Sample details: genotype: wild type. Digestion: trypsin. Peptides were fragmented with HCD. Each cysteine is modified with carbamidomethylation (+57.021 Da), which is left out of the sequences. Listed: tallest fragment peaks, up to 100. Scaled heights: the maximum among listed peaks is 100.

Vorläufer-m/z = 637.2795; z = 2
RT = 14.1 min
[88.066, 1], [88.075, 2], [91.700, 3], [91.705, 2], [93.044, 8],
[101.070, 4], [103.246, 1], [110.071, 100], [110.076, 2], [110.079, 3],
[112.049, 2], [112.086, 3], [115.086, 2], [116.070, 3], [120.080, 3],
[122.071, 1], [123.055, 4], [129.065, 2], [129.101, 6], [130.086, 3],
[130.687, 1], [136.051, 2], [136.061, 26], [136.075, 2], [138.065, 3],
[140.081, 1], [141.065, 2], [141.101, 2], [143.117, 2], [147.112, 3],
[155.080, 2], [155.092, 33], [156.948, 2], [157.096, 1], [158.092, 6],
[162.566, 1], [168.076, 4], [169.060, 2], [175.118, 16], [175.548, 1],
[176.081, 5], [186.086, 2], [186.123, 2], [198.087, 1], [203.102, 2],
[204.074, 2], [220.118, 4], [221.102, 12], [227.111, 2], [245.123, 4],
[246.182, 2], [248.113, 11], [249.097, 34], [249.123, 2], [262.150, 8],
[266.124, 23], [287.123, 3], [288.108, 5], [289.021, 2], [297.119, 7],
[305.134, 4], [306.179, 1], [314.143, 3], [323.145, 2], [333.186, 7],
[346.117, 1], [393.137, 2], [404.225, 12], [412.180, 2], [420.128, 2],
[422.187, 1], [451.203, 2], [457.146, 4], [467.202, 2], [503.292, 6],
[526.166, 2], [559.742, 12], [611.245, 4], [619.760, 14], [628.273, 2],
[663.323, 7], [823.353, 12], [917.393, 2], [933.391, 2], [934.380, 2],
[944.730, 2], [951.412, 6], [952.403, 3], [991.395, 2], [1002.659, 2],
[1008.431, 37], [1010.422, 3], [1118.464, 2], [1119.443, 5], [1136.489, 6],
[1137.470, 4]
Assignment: HQGQCCVAASR
Estimated probability: 99%
Modified residues: only the fixed ones | Elemental formula: C48H80N20O17S2 | Precursor error: -0.6 ppm | Share of listed intensity explained: 60% | Bonds covered: 10 of 10 | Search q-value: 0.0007 | Neutral mass: 1272.544 Da | Peptide ends: one end was not made by the enzyme | Order not fixed by the main ion series: none
Labelled peaks: [(101.070, "Imm-Q"), (110.071, "Imm-H"), (112.086, "Imm-R-NH3"), (158.092, "y1-NH3"), (175.118, "y1"), (186.086, "int(QG)"), (245.123, "y2-NH3"), (248.113, "b2-H2O"), (249.097, "b2-NH3"), (262.150, "y2"), (266.124, "b2"), (297.119, "b5-H2O²⁺"), (305.134, "b3-H2O"), (314.143, "int(QGQ)"), (323.145, "b3"), (333.186, "y3"), (346.117, "int(GQC)"), (404.225, "y4"), (412.180, "y7²⁺"), (451.203, "b4"), (467.202, "y8-H2O²⁺"), (503.292, "y5"), (559.742, "y10-H2O²⁺"), (628.273, "p-H2O²⁺"), (663.323, "y6"), (823.353, "y7"), (933.391, "y8-H2O"), (934.380, "y8-NH3"), (951.412, "y8"), (1008.431, "y9"), (1136.489, "y10")]